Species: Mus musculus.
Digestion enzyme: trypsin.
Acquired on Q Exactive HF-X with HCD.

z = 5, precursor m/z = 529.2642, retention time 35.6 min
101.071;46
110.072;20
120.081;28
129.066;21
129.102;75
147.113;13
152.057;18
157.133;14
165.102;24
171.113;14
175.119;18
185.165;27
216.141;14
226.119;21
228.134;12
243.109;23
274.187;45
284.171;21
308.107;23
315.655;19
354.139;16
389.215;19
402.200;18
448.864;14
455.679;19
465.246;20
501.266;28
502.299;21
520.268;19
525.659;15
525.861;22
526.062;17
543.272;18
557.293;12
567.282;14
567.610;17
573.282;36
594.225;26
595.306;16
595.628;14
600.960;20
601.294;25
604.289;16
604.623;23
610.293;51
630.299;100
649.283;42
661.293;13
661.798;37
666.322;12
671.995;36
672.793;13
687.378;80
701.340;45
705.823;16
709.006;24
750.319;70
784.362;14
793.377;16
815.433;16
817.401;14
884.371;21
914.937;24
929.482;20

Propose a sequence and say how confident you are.
DKGTVQTEEKPREDSQLASMQHK
Posterior probability: 99%

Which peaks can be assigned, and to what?
101.071: imm. Q, 110.072: imm. H, 129.102: y1-H2O, 147.113: y1, 226.119: b2-H2O, 284.171: y2, 315.655: y5^2, 402.200: b4, 501.266: b5, 525.659: precursor-H2O^5, 525.861: precursor-NH3^5, 526.062: precursor-NH3^5+i, 543.272: y4, 567.610: b15^3, 610.293: b16^3, 630.299: y5, 671.995: y17^3, 701.340: y6, 914.937: b16^2
Likely co-fragmented peptide: GAGGQGQLDVR (2+, m/z 529.27): 129.066: b2, 175.119: y1, 243.109: b4, 274.187: y2, 389.215: y3, 502.299: y4, 687.378: y6, 784.362: b9, 815.433: y7, 929.482: y9